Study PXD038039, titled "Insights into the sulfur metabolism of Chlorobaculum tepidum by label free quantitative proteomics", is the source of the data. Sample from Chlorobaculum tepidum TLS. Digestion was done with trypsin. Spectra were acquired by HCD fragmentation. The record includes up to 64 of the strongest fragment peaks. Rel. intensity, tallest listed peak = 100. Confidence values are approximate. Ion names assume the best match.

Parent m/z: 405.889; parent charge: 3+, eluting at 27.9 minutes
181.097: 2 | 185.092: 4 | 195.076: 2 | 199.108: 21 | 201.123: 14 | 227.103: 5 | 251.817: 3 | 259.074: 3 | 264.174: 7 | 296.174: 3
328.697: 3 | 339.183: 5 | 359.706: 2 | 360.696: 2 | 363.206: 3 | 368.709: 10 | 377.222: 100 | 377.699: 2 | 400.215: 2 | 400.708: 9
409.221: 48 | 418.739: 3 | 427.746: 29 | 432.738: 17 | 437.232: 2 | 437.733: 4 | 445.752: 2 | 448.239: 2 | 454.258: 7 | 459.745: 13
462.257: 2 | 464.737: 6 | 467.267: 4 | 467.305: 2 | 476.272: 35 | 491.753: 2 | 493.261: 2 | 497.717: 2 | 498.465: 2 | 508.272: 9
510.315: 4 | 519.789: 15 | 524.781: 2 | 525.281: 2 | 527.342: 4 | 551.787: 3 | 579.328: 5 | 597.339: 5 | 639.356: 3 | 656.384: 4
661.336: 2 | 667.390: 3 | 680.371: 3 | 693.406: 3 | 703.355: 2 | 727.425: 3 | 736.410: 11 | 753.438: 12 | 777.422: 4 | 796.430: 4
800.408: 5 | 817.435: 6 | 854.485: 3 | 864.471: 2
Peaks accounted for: 296.174 y4++ | 360.696 y5++ | 817.435 y6 | 409.221 y6++ | 459.745 y7++ | 508.272 y8++ | 339.183 y8+++ | 551.787 y9++ | 201.123 b2 | 527.342 y4-CH4SO | 264.174 y4-CH4SO++ | 656.384 y5-CH4SO | 703.355 y5-NH3 | 328.697 y5-CH4SO++ | 753.438 y6-CH4SO | 800.408 y6-NH3 | 377.222 y6-CH4SO++ | 400.708 y6-NH3++ | 854.485 y7-CH4SO | 427.746 y7-CH4SO++ | 476.272 y8-CH4SO++ | 519.789 y9-CH4SO++ | 400.215 precursor-NH3+++
Peptide matches:
1) LSPTPEM[Oxidation]IRR - 99%
Mods: oxidation on M7
Molecular formula: C51H90N16O16S
Bonds covered: 6 of 9
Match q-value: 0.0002
Precursor neutral mass: 1214.645 Da
Order not fixed by the main ion series: M7-R10